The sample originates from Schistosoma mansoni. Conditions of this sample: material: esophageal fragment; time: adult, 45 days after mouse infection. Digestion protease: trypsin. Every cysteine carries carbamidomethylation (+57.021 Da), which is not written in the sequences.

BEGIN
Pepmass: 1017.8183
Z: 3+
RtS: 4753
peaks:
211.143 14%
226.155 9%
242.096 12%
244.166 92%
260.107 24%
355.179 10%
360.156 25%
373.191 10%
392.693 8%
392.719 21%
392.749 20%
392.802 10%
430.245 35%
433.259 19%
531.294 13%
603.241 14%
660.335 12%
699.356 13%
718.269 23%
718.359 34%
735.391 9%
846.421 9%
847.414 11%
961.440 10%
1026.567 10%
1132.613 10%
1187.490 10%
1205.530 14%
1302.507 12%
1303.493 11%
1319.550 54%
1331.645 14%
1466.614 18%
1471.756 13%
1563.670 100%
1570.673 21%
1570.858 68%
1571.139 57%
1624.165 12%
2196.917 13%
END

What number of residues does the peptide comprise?
Number of residues: 25.

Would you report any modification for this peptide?
No, none.

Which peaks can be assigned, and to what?
1563.67 = y12; 244.17 = y2; 1319.55 = y10; 430.25 = y3; 718.36 = b6-NH3; 360.16 = int DPF; 260.11 = b2; 718.27 = int PFDQDD; 1466.61 = y11; 211.14 = int PI; 603.24 = int PFDQD; 531.29 = y4; 1471.76 = b13-NH3; 242.10 = b2-H2O; 660.34 = y5; 1187.49 = y9-NH3; 355.18 = b3-H2O; 1026.57 = b9-H2O; 961.44 = y7; 373.19 = b3; 226.16 = y2-H2O; 735.39 = b6; 846.42 = y6

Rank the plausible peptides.
1) QMISKFPIVSIEDPFDQDDWETWPK, 0.99

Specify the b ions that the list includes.
b2, b3 and b6.

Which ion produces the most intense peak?
The ion observed at m/z 1563.670 is y12. It represents the last 12 residues (PFDQDDWETWPK), charge 1+.

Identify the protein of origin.
Enolase (ENO, Q27877), residues 283 to 307 (other genes whose proteins hold it: 1).

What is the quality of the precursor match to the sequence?
The mass error is -1.3 ppm, as the calculated m/z is 1017.8197.